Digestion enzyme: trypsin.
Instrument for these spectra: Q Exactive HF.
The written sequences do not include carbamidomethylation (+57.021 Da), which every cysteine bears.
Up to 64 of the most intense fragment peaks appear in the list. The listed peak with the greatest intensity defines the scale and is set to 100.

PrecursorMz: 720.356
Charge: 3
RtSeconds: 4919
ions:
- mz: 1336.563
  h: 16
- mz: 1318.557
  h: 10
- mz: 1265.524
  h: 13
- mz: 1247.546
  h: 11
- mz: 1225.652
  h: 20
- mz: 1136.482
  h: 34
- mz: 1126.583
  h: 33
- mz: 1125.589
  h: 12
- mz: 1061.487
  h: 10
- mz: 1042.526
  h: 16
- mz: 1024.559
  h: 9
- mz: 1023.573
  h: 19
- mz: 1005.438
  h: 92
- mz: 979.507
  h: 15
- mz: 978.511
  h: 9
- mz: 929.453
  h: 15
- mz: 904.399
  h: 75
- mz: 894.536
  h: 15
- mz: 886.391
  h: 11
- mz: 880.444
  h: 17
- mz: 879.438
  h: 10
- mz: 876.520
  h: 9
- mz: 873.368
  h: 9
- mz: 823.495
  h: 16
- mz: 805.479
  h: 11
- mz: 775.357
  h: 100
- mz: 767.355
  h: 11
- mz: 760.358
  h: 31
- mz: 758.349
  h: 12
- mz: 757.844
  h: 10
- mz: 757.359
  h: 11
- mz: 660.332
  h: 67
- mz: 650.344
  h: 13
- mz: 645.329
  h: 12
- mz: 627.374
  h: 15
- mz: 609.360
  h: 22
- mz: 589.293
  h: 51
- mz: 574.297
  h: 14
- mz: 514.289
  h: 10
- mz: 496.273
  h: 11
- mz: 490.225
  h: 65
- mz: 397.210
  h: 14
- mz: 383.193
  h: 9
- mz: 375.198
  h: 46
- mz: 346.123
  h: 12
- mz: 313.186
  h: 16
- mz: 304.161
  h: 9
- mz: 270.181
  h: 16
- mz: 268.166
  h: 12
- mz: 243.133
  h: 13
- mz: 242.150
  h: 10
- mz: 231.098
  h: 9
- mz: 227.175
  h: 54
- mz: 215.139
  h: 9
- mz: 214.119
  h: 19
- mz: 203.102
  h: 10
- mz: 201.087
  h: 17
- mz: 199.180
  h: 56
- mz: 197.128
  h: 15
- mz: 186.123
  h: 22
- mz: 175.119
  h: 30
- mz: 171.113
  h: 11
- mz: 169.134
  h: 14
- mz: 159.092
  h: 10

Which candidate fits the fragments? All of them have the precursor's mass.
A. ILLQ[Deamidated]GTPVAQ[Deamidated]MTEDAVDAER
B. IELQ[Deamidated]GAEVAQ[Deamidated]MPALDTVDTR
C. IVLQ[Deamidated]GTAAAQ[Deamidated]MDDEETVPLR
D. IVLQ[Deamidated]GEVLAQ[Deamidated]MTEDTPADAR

The answer is A.

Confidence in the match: very likely
Fragment matches:
mz,ion
169.134,internal PV-CO
171.113,internal VA
175.119,y1
197.128,internal PV
199.180,a2
201.087,internal AQ[Deamidated]
203.102,internal TE-CO
215.139,internal LQ[Deamidated]-CO
227.175,b2
231.098,internal TE
243.133,internal LQ[Deamidated]
268.166,internal PVA
304.161,y2
346.123,internal TED
375.198,y3
397.210,internal PVAQ[Deamidated]
490.225,y4
589.293,y5
609.360,b6-H2O
627.374,b6
660.332,y6
757.844,y14-H2O^2
758.349,y14-H2O^2 13C
775.357,y7
805.479,b8-H2O
823.495,b8
876.520,b9-H2O
886.391,y8-H2O
894.536,b9
904.399,y8
1005.438,y9
1023.573,b10
1136.482,y10
1265.524,y11
1318.557,y12-H2O
1336.563,y12